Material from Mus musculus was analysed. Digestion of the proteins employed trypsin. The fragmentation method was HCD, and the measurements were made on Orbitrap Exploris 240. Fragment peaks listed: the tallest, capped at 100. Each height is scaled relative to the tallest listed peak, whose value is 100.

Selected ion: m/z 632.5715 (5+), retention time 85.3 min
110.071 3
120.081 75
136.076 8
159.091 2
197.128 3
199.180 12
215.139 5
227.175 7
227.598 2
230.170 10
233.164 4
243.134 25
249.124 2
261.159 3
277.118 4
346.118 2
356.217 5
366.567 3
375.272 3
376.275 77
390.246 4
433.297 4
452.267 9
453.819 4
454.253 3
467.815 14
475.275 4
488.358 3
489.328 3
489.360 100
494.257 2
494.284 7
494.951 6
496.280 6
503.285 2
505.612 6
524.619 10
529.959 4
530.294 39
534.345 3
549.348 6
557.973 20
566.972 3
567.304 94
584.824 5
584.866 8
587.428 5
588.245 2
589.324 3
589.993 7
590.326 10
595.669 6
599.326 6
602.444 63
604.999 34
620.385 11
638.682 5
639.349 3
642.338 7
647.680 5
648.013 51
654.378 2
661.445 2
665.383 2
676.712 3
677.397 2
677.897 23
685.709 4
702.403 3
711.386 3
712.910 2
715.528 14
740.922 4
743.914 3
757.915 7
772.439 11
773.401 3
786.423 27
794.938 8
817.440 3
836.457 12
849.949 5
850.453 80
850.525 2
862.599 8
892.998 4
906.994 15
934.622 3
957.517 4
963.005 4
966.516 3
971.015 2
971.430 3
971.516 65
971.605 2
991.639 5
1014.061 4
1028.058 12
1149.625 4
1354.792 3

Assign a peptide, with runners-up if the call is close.
[TMT6plex]-K[TMT6plex]PLHYAADC[Carbamidomethyl]GQLEILEFLLLK[TMT6plex]
Estimated confidence: 99%
Alternatives: none

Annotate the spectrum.
y2 489.36, b11^3 567.30, b11^2 850.45, y1 376.28, imm. F 120.08, b13^2 971.52, y3 602.44, b13^3 648.01, b12^3 605.00, b10^2 786.42, internal-LE 243.13, b8^2 677.90, b12^2 906.99, b4^2 467.82, y4 715.53, b14^2 1028.06, internal-IL-28 199.18, b7^2 620.39, b10^3 524.62, intact tag 230.17, b8^3 452.27, imm. Y 136.08, b6^2 584.87, y5 862.60, internal-IL 227.18, b9^2 757.92, b5^2 549.35, b9^3 505.61, b1 587.43, internal-LEI 356.22, internal-LE-28 215.14, y6 991.64, internal-FL-28 233.16, b6^3 390.25, b14^3 685.71, b13-17^2 963.01, internal-EF 277.12, imm. H 110.07, internal-FL 261.16, b4 934.62, b5^3 366.57, b8 1354.79, internal-C[Carbamidomethyl]GQ 346.12, internal-ILEF 503.29, internal-EF-28 249.12